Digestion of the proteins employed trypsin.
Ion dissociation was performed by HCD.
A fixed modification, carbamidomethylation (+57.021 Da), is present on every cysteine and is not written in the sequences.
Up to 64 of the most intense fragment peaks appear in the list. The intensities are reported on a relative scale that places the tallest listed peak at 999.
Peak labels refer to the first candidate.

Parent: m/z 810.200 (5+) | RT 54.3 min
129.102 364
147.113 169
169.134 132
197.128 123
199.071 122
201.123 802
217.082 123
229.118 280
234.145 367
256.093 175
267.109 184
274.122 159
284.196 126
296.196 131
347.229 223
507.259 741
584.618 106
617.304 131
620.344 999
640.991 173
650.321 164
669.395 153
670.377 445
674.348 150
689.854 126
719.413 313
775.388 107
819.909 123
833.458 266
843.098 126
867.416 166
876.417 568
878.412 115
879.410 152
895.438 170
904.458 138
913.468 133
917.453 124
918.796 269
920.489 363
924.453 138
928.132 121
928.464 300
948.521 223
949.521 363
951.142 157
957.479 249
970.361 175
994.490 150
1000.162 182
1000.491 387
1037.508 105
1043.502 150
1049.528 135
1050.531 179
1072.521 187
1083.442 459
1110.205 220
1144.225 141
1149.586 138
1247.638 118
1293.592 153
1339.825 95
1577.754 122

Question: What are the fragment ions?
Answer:
y1 147.11
y2 234.15
y3 347.23
y4 507.26
y5 620.34
y6 719.41
y7 833.46
y8 920.49
y9 1049.53
y16²⁺ 957.48
y18²⁺ 1050.53
y24³⁺ 918.80
b2 229.12
b8 970.36
b9 1083.44
b11 1293.59
b13²⁺ 775.39
b15²⁺ 876.42
b15³⁺ 584.62
b24³⁺ 928.13
b26³⁺ 1000.16
b29³⁺ 1110.21
y1-H2O 129.10
y14-NH3 1577.75
b15-H2O²⁺ 867.42
a2 201.12
internal-PV-CO 169.13
internal-PV 197.13
internal-SE-H2O 199.07
internal-SE 217.08
internal-CI 274.12
internal-PVV 296.20
internal-PIKKSD 669.40
b24³⁺ isotope 928.46
b26³⁺ isotope 1000.49

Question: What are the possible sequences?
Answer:
* DLEEDHACIPIKKSDPVVSYRETVSEESNVLCLSK (prob. 0.99)

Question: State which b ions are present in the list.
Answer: b2, b8, b9, b11, b13, b15, b24, b26 and b29.

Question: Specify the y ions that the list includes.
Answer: y1, y2, y3, y4, y5, y6, y7, y8, y9, y16, y18 and y24.

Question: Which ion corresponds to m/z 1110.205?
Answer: m/z: 1110.205 | Ion: b29³⁺ | Description: the first 29 residues (DLEEDHACIPIKKSDPVVSYRETVSEESN), charge 3+

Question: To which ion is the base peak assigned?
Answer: The peak at m/z 620.344 is y5: the last 5 residues (LCLSK), charge 1+.